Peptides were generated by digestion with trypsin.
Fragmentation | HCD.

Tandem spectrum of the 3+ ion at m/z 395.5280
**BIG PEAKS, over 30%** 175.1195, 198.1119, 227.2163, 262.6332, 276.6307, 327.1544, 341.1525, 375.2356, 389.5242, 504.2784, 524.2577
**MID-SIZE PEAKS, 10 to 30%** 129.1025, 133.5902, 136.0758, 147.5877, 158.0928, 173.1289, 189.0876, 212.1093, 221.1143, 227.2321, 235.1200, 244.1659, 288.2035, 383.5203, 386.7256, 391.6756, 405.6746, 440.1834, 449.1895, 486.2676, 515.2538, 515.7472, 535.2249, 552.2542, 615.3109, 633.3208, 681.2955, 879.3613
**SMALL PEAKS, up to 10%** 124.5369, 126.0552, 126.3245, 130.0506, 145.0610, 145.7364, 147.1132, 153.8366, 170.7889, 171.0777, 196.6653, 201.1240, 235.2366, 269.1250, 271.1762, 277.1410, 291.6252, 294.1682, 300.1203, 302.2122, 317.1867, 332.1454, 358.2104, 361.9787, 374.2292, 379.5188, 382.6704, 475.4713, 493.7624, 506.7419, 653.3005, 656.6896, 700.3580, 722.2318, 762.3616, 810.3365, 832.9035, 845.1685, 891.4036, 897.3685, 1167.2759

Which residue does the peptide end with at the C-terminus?
R (arginine).

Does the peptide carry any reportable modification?
No modifications to list.

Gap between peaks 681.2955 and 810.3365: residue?
Gap of 129.0410 observed, consistent with residue mass 129.0426 for glutamate (E).

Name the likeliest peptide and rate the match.
- HREEEESLR: 0.99

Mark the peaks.
b_2++	147.59
y_1-NH3	158.09
int(SL-CO)	173.13
y_1	175.12
int(SL)	201.12
b_3++	212.11
y_2-NH3	271.18
b_4++	276.63
b_2-NH3	277.14
y_2	288.20
b_2	294.17
b_5-H2O++	332.15
b_5++	341.15
y_3-NH3	358.21
y_3	375.24
precursor-H2O+++	389.52
b_6++	405.67
b_7-H2O++	440.18
b_7++	449.19
y_4-H2O	486.27
y_4	504.28
y_8-H2O++	515.25
y_8-NH3++	515.75
y_8++	524.26
b_4-NH3	535.22
b_4	552.25
y_5-H2O	615.31
y_5	633.32
a_5	653.30
b_5	681.30
y_6	762.36
b_6	810.34
b_7-H2O	879.36
y_7	891.40
b_7	897.37

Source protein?
alpha-1,2-Mannosidase (man1a2, B0V2X9), residues 103 to 111.

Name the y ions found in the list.
y1, y2, y3, y4, y5, y6, y7 and y8.

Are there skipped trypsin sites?
1, C-terminal to R2.